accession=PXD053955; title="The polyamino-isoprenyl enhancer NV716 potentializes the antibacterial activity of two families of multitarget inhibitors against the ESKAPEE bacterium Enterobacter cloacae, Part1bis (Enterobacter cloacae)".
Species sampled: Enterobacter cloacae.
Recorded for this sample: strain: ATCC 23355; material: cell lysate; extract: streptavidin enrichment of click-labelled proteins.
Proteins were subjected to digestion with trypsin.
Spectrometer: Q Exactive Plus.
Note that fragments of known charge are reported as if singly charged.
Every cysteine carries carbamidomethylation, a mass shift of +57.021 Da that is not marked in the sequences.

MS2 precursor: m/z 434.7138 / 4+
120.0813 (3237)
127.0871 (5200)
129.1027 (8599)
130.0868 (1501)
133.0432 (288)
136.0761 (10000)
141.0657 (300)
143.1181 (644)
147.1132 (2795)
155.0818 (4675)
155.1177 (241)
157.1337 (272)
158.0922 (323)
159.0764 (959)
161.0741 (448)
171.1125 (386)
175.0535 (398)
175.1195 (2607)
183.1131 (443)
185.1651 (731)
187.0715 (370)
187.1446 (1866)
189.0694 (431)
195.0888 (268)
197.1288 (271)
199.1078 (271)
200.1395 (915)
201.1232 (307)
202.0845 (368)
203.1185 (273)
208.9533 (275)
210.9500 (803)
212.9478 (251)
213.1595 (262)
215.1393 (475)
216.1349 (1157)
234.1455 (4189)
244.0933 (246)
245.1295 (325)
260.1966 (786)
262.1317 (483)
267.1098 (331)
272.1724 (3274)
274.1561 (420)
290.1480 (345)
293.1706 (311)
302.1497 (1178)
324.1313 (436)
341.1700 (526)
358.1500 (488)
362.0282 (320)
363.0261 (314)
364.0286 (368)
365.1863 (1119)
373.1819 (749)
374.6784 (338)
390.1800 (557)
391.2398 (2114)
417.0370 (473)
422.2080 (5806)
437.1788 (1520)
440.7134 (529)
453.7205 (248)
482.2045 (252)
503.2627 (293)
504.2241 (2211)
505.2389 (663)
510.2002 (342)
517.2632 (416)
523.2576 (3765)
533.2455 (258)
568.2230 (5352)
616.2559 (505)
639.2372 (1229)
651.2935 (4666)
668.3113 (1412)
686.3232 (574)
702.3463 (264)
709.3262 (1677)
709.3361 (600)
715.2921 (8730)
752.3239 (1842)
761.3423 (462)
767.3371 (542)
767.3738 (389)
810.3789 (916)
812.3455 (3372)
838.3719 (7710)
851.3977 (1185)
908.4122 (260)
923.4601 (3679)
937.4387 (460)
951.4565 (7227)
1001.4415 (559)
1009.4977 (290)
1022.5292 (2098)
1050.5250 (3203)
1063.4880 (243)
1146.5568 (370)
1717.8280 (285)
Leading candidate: AKDAEGHELVYTGMSK
Confidence in the match: 0.99
Chemical formula: C74H118N20O26S | Theoretical neutral mass: 1734.8247 Da | Share of listed intensity explained: 48% | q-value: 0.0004 | Residues the ladder does not order: A1-K2, D3-H7
Annotated peaks: 136.08 is imm Y, 129.10 is y1-H2O, 838.37 is b8, 951.46 is b9, 422.21 is y4, 234.15 is y2, 523.26 is y5, 923.46 is a9, 1050.53 is b10, 147.11 is y1, 1022.53 is a10, 709.33 is b7, 130.09 is y1-NH3, 668.31 is y6-H2O, 216.13 is y2-H2O, 365.19 is y3, 810.38 is a8, 200.14 is b2, 686.32 is y6, 262.13 is y5(2+), 183.11 is b2-NH3, 324.13 is internal EGH, 767.37 is y7-H2O, 1146.56 is y10-H2O, 1009.50 is y9-H2O